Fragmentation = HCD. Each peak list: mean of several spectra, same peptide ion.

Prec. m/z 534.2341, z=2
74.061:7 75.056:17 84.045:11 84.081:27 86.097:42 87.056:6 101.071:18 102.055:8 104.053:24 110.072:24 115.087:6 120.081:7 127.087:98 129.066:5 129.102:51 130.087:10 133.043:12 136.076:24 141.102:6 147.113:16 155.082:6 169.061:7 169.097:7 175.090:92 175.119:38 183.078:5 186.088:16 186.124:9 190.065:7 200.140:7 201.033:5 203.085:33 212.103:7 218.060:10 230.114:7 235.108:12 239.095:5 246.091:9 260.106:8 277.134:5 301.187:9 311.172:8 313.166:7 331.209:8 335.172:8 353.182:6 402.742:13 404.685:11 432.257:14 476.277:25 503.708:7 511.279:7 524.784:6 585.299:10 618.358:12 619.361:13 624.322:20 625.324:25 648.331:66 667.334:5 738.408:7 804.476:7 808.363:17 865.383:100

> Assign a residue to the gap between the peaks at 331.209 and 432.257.
The gap amounts to 101.048; the matching residue is threonine (T) at residue mass 101.048.

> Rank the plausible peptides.
AMGC(cam)N(deam)TTGVR - 0.99

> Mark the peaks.
y8 at 865.38; a2 at 175.09; y6 at 648.33; y1 at 175.12; b2 at 203.09; imm. M at 104.05; y7 at 808.36; y4 at 432.26; imm. C(cam) at 133.04; y7(2+) at 404.69; y3 at 331.21; b3 at 260.11; imm. T at 74.06

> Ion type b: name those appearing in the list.
b2 and b3.

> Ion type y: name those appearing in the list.
y1, y3, y4, y6, y7 and y8.

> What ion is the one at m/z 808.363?
Assignment for m/z 808.363: y7, i.e. the last 7 residues (CNTTGVR), charge 1+.